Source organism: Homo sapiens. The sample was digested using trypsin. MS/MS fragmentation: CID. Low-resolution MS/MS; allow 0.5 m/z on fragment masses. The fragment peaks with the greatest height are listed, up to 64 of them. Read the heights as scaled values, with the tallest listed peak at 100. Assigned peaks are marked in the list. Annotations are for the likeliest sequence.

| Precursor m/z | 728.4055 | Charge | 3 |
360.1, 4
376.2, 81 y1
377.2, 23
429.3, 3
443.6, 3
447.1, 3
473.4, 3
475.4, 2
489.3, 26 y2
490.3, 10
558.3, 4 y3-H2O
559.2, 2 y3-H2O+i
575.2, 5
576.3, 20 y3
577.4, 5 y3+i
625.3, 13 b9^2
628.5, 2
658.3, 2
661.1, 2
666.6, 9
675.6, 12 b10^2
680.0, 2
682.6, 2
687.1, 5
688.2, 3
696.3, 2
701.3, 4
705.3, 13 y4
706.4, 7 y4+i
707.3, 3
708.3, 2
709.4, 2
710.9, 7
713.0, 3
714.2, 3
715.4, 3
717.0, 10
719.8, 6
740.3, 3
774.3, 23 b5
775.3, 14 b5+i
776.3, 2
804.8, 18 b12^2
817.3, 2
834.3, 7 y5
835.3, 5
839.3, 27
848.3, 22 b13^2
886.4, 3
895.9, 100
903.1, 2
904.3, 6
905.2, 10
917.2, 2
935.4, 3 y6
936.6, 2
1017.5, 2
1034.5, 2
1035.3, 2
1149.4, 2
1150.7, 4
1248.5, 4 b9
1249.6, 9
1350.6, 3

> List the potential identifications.
1. [TMT6plex]-FLGNLPYDVTEESIK[TMT6plex] (99%)

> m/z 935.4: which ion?
You are looking at y6 at m/z 935.4, which corresponds to the last 6 residues (TEESIK), charge 1+.

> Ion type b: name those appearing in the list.
b5, b9, b10, b12 and b13.